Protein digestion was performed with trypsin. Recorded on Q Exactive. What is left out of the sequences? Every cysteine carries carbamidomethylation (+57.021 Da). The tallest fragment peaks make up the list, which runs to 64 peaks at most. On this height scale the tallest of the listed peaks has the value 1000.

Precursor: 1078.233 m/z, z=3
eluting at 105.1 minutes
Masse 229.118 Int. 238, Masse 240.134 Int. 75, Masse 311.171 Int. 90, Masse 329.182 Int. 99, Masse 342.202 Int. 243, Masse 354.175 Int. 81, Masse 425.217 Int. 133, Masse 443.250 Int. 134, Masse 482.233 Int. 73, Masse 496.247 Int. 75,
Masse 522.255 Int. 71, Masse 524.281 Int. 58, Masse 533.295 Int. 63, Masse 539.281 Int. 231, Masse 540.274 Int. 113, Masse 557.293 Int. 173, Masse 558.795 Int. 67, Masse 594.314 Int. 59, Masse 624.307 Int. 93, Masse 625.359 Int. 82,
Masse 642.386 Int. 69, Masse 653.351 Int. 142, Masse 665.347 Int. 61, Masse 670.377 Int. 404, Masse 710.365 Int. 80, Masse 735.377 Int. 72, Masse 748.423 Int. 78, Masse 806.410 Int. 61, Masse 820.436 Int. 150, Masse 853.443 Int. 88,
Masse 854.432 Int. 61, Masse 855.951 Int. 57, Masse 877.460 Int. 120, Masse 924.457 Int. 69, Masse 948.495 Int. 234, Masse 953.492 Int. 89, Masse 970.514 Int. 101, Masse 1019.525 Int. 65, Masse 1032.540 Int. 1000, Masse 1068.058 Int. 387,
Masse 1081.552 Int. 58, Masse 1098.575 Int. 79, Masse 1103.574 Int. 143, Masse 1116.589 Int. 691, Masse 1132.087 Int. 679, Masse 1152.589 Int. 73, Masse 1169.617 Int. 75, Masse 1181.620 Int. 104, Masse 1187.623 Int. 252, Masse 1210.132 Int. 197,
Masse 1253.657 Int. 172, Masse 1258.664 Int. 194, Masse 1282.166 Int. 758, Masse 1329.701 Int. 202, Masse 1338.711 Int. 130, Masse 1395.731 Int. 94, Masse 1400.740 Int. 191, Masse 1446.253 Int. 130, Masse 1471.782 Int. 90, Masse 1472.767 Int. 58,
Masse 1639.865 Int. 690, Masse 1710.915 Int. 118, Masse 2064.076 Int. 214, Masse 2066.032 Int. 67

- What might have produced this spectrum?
  DLITNIGSGVGAAPAGGAAPAAAAAAPAAESKKEEK (99%)

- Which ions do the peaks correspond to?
  b2 229.118
internal AAP 240.134
internal AAPA 311.171
internal ITN 329.182
b3 342.202
internal PAGGA 354.175
internal PAGGAA 425.217
b4 443.250
y4 533.295
b5-H2O 539.281
b5-NH3 540.274
b5 557.293
y10 2+ 558.795
y11 2+ 594.314
a6 642.386
b6-NH3 653.351
y13 2+ 665.347
b6 670.377
b7-NH3 710.365
y6 748.423
y17 2+ 820.436
b9-H2O 853.443
b9-NH3 854.432
y18 2+ 855.951
y7 877.460
y8 948.495
b10-NH3 953.492
b10 970.514
y9 1019.525
y23 2+ 1032.540
y24 2+ 1068.058
b12-NH3 1081.552
b12 1098.575
y25 2+ 1103.574
y10 1116.589
y26 2+ 1132.087
b13-NH3 1152.589
b13 1169.617
y27 2+ 1181.620
y11 1187.623
y28 2+ 1210.132
y29 2+ 1253.657
y12 1258.664
y30 2+ 1282.166
y13 1329.701
y31 2+ 1338.711
y32 2+ 1395.731
y14 1400.740
y33 2+ 1446.253
y15 1471.782
y17 1639.865
y18 1710.915
y23 2064.076

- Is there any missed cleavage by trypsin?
  The count is 2, after K32 and K33.

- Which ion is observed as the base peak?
  m/z 1032.540 = y23 2+; the last 23 residues (PAGGAAPAAAAAAPAAESKKEEK), charge 2+.

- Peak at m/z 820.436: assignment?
  At m/z 820.436: y17 2+, corresponding to the last 17 residues (PAAAAAAPAAESKKEEK), charge 2+.

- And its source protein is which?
  Large ribosomal subunit protein P1 (RpLP1, P08570), residues 58 to 93.